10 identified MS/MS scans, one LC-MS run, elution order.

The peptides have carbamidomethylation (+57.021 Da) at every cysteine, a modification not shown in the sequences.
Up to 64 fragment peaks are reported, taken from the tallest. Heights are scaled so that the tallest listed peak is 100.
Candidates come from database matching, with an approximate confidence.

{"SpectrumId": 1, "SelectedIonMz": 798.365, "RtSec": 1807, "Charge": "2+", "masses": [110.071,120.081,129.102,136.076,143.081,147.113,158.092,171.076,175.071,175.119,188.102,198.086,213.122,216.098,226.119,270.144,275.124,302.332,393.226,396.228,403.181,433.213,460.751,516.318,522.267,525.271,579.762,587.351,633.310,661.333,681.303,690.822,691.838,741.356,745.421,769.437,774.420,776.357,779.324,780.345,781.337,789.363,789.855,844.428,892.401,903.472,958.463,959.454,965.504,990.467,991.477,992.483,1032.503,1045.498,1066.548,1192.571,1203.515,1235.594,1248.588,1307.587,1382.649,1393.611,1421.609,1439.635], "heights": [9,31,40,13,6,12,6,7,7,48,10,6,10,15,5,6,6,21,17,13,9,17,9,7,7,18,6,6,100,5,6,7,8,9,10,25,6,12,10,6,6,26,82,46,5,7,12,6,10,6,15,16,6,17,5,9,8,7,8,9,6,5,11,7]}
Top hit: NTDSEEELREAFR
Confidence in the match: high
Other candidates: none
Calculated monoisotopic mass: 1594.7223 Da; Share of listed intensity explained: 50%
Interpreted peaks:
  633.310 y10²⁺
  789.855 parent-NH3²⁺
  175.119 y1
  120.081 immonium F
  789.363 parent-H2O²⁺
  525.271 y8²⁺
  393.226 y3
  216.098 b2
  396.228 y6²⁺
  1421.609 b12
  188.102 a2
  741.356 y12²⁺
  460.751 y7²⁺
  1203.515 b10
  1248.588 y10-NH3
  522.267 y4
  690.822 y11²⁺
  903.472 y7-NH3
  198.086 b2-H2O
  1032.503 y8-NH3
  158.092 y1-NH3
  774.420 y6-NH3
  661.333 y5-NH3

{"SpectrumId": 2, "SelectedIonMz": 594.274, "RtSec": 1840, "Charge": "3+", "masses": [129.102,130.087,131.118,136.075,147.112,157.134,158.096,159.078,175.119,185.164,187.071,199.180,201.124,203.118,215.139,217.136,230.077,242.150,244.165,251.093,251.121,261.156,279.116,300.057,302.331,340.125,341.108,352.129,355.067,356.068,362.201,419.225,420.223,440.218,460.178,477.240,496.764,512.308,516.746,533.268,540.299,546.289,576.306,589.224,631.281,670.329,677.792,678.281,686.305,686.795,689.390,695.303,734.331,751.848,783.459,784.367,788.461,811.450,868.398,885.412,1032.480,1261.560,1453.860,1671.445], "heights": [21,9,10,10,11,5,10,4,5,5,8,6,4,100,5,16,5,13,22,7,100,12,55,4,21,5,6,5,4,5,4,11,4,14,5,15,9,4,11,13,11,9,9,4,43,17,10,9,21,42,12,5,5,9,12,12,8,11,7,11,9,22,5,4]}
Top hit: FMIQGGDFTNHNGTGGK
Confidence in the match: high
Other candidates: none
Calculated monoisotopic mass: 1779.7999 Da; Share of listed intensity explained: 52%
Interpreted peaks:
  251.121 a2
  279.116 b2
  631.281 y13²⁺
  686.795 y14-NH3²⁺
  1261.560 y13
  686.305 y14-H2O²⁺
  129.102 y1-H2O
  670.329 y7
  242.150 int IQ
  533.268 y6
  261.156 y3
  784.367 y8
  147.112 y1
  419.225 y5
  885.412 y9
  516.746 y10²⁺
  1032.480 y10
  751.848 y15²⁺
  130.087 y1-NH3
  868.398 y9-NH3
  695.303 y14²⁺
  230.077 int GGD
  159.078 int GT
  362.201 y4

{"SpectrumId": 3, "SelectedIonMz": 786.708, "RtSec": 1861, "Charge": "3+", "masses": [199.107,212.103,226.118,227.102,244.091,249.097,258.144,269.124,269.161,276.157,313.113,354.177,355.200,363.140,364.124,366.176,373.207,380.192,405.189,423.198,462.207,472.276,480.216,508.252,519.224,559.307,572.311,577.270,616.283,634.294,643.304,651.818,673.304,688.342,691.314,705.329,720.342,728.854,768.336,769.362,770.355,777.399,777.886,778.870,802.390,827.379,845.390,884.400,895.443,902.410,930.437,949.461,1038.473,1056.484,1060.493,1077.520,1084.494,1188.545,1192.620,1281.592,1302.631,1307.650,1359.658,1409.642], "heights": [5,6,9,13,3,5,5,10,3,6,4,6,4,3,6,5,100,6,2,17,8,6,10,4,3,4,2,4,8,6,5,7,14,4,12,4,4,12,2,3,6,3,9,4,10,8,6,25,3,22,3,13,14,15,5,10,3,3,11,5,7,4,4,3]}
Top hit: GPGGPGGPGGPGGPGPQQFNESVPEK
Confidence in the match: fairly high
Other candidates: none
Calculated monoisotopic mass: 2357.1036 Da; Share of listed intensity explained: 85%
Interpreted peaks:
  373.207 y3
  884.400 b13-H2O
  902.410 b13
  423.198 b6
  1056.484 b15
  673.304 b10-H2O
  1038.473 b15-H2O
  227.102 int PE
  949.461 y8
  728.854 y13²⁺
  691.314 b10
  802.390 y7
  480.216 b7
  269.124 b4
  1077.520 y9
  226.118 int PQ
  616.283 b9-H2O
  827.379 b12-H2O
  462.207 b7-H2O
  651.818 y11²⁺
  1302.631 y11
  634.294 b9
  845.390 b12
  212.103 b3
  354.177 int PQQ
  472.276 y4
  380.192 int PGPQ
  276.157 y2
  770.355 b11-H2O
  199.107 int PE-CO
  258.144 y2-H2O
  366.176 b5
  1281.592 b17
  643.304 y11-NH3²⁺
  1060.493 y9-NH3
  508.252 int PGPQQ
  355.200 y3-H2O
  1359.658 y12
  559.307 y5
  577.270 b8
  720.342 y13-NH3²⁺
  244.091 int NE
  1188.545 y10-NH3
  1409.642 b18
  405.189 b6-H2O

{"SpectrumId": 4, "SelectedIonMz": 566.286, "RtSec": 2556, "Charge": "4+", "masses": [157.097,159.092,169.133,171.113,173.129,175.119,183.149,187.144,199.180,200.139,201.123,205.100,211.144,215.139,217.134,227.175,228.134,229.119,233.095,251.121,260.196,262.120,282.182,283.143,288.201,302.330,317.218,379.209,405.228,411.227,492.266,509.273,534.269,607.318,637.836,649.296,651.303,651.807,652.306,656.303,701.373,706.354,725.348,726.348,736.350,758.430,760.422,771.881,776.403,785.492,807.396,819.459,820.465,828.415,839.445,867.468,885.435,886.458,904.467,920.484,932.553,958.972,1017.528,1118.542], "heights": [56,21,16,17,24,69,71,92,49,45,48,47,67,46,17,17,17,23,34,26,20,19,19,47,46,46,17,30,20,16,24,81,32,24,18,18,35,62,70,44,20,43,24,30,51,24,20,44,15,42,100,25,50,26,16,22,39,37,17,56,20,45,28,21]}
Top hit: ITMFNLMHRPGITTDEVMR
Confidence in the match: high
Other candidates: none
Calculated monoisotopic mass: 2261.1119 Da; Share of listed intensity explained: 22%
Interpreted peaks:
  187.144 a2
  175.119 y1
  215.139 b2
  958.972 y16²⁺
  771.881 y13²⁺
  706.354 y12²⁺
  885.435 y15²⁺
  534.269 y4
  828.415 y14²⁺
  1118.542 y10
  405.228 y3
  637.836 y11²⁺
  649.296 y5

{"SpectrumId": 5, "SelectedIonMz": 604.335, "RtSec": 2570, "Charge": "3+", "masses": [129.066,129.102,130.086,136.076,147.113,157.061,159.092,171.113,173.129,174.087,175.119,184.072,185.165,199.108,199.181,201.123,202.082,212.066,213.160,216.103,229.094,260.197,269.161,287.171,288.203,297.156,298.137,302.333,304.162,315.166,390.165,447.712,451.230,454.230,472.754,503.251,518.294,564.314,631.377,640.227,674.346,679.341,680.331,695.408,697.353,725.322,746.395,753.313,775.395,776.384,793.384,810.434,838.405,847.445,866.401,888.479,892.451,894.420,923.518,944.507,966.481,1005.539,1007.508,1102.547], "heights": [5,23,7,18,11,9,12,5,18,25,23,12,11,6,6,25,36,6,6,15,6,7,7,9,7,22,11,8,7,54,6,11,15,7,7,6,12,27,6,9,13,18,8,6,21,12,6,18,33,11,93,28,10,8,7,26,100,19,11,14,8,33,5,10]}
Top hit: DLKPENLLLTANNDIK
Confidence in the match: fairly high
Other candidates: none
Calculated monoisotopic mass: 1809.9836 Da; Share of listed intensity explained: 22%
Interpreted peaks:
  775.395 y7
  810.434 b7
  888.479 y8
  201.123 a2
  129.102 y1-H2O
  697.353 b6
  679.341 b6-H2O
  674.346 y6
  147.113 y1
  923.518 b8
  680.331 b6-NH3
  260.197 y2
  130.086 y1-NH3

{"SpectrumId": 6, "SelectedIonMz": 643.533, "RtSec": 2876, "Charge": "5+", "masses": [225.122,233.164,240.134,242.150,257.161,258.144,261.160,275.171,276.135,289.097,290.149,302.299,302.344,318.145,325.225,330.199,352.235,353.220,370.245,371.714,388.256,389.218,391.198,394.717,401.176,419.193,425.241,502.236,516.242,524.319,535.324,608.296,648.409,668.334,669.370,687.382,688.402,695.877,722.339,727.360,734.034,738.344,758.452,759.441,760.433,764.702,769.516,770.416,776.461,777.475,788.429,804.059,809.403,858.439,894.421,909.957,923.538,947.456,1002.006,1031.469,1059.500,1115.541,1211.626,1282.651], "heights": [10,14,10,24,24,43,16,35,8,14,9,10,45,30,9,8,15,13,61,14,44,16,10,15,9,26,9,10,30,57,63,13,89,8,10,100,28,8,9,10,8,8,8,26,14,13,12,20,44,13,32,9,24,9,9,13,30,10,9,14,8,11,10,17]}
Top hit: KIQPGYTPVIDCHTAHIACQFQLFLQK
Confidence in the match: high
Other candidates: none
Calculated monoisotopic mass: 3212.6263 Da; Share of listed intensity explained: 75%
Interpreted peaks:
  687.382 b6
  648.409 y5
  535.324 y4
  370.245 b3
  524.319 b5
  776.461 y6
  388.256 y3
  258.144 y2-NH3
  275.171 y2
  788.429 b7
  318.145 int PGY
  516.242 int PGYTP
  923.538 y7
  419.193 int PGYT
  759.441 y6-NH3
  242.150 int IQ
  809.403 y20³⁺
  257.161 y2-H2O
  770.416 b7-H2O
  1282.651 y10
  389.218 int FQL
  261.160 int LF
  394.717 b7²⁺
  352.235 b3-H2O
  289.097 int CQ
  760.433 a7
  233.164 int LF-CO
  909.957 b16²⁺
  353.220 b3-NH3
  1115.541 y18²⁺
  669.370 b6-H2O
  1211.626 y9
  425.241 int PVID
  1002.006 b18²⁺
  668.334 b18³⁺
  276.135 int QF

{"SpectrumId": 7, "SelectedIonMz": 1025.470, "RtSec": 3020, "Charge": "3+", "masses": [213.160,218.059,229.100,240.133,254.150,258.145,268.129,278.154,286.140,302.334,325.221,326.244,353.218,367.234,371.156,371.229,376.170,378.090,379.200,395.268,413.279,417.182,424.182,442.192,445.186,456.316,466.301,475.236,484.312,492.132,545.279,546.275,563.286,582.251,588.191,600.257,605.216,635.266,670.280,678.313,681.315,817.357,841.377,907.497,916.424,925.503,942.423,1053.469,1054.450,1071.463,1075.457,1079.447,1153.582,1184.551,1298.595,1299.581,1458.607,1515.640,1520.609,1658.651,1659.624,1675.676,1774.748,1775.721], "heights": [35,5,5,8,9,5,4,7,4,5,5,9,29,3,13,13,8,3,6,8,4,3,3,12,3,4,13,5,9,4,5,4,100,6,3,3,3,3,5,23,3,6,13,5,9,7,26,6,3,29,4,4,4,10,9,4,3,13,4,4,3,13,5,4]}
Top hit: VIISAPSADAPMFVCGCNLETYDPSTMK
Confidence in the match: high
Other candidates: none
Calculated monoisotopic mass: 3073.3905 Da; Share of listed intensity explained: 74%
Interpreted peaks:
  563.286 y5
  213.160 b2
  1071.463 y9
  942.423 y8
  678.313 y6
  466.301 b5-H2O
  1675.676 y14
  371.156 int PSAD
  841.377 y7
  1515.640 y13
  442.192 int PSADA
  1184.551 y10
  326.244 b3
  484.312 b5
  1298.595 y11
  395.268 b4-H2O
  376.170 int PMF
  925.503 b10
  278.154 y2
  379.200 y3
  475.236 int PMFV
  1774.748 y15
  545.279 y5-H2O
  229.100 int PM
  907.497 b10-H2O
  218.059 int CG
  413.279 b4
  286.140 int PST
  1658.651 y14-NH3
  492.132 int CGCN
  268.129 int PST-H2O
  456.316 a5
  1075.457 y18²⁺
  1153.582 b12
  378.090 int CGC
  635.266 int PMFVC
  445.186 int GCNL
  417.182 int PSTM

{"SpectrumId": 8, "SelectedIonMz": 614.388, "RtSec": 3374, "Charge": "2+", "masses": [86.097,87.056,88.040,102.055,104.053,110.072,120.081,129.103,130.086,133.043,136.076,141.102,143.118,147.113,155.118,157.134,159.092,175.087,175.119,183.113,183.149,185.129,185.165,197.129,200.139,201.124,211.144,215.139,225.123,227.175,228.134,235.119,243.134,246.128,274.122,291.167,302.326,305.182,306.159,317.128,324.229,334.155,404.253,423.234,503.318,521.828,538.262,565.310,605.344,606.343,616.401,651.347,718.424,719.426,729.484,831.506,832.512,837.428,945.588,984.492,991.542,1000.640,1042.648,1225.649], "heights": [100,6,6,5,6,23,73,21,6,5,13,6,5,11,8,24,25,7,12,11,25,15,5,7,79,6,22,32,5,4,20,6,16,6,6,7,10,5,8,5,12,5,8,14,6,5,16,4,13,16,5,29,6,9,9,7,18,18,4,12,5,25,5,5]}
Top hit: NIGTIILVLSGK
Confidence in the match: high
Other candidates: none
Calculated monoisotopic mass: 1226.7598 Da; Share of listed intensity explained: 33%
Interpreted peaks:
  86.097 immonium L/I
  200.139 a2
  1000.640 y10
  129.103 y1-H2O
  228.134 b2
  147.113 y1
  729.484 y7
  404.253 y4
  291.167 y3
  87.056 a1
  503.318 y5
  130.086 y1-NH3
  616.401 y6

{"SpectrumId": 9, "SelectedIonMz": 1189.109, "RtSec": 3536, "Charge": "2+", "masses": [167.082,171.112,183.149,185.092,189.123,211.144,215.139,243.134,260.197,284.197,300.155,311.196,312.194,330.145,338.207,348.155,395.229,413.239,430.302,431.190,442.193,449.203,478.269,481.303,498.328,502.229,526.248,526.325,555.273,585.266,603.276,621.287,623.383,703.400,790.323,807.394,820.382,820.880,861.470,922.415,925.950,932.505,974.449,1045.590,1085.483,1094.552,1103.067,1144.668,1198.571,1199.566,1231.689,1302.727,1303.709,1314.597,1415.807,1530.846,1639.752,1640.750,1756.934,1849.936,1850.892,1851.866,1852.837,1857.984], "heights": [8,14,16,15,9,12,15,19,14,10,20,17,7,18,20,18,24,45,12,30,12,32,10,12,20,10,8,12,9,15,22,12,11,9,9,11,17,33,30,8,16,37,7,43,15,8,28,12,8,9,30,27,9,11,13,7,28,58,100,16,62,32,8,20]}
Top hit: TAPSYTPEDLASVIAGTASDAVIK
Confidence in the match: high
Other candidates: none
Calculated monoisotopic mass: 2376.2060 Da; Share of listed intensity explained: 43%
Interpreted peaks:
  1756.934 y18
  1045.590 y11
  932.505 y10
  449.203 int PSYT
  1231.689 y13
  861.470 y9
  1103.067 y22²⁺
  1302.727 y14
  603.276 b6-H2O
  300.155 int DLA
  1857.984 y19
  330.145 int PSY-H2O
  348.155 int PSY
  260.197 y2
  1415.807 y15
  1144.668 y12
  621.287 b6
  430.302 y4
  502.229 b5-H2O
  284.197 int VIA
  703.400 y7
  526.248 int PEDLA
  1094.552 y22-NH3²⁺
  1530.846 y16

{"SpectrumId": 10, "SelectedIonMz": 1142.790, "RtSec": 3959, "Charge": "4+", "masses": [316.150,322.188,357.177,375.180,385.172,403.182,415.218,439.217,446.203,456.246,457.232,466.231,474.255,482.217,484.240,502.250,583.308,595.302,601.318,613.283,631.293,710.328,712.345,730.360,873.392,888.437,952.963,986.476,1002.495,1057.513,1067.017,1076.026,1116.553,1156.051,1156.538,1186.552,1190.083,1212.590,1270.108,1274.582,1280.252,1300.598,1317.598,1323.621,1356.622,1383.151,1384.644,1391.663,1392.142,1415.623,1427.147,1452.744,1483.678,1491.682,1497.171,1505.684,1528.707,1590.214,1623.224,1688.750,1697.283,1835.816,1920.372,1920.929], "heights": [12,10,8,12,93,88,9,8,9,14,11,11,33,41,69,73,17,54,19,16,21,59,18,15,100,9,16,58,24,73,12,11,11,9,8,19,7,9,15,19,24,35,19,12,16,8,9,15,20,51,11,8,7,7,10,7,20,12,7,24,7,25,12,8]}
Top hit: VSDTVVEPYNATLSVHQLVEHADEVFCIDNEALYDICFR
Confidence in the match: high
Other candidates: none
Calculated monoisotopic mass: 4567.1312 Da; Share of listed intensity explained: 70%
Interpreted peaks:
  873.392 y6
  385.172 b4-H2O
  403.182 b4
  1057.513 y8
  502.250 b5
  484.240 b5-H2O
  710.328 y5
  986.476 y7
  595.302 y4
  1415.623 y11
  482.217 y3
  1300.598 y10
  474.255 a5
  1835.816 y14
  1688.750 y13
  1528.707 y12
  1186.552 y9
  601.318 b6
  712.345 b7-H2O
  583.308 b6-H2O
  730.360 b7
  316.150 int DTV
  322.188 y2
  1497.171 y24²⁺
  446.203 int PYNA
  415.218 int DTVV
  1697.283 y28²⁺

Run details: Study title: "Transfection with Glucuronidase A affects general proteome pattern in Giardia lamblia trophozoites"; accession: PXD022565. Derived from Giardia duodenalis assemblage B. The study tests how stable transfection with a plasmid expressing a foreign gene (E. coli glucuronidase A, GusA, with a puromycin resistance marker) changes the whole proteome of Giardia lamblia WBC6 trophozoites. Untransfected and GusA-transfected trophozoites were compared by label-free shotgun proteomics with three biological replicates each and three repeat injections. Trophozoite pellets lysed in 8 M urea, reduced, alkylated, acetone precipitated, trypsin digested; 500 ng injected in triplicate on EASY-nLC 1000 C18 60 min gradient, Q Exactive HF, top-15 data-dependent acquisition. Protease for the digest: trypsin. Run on Q Exactive HF, fragmented with HCD.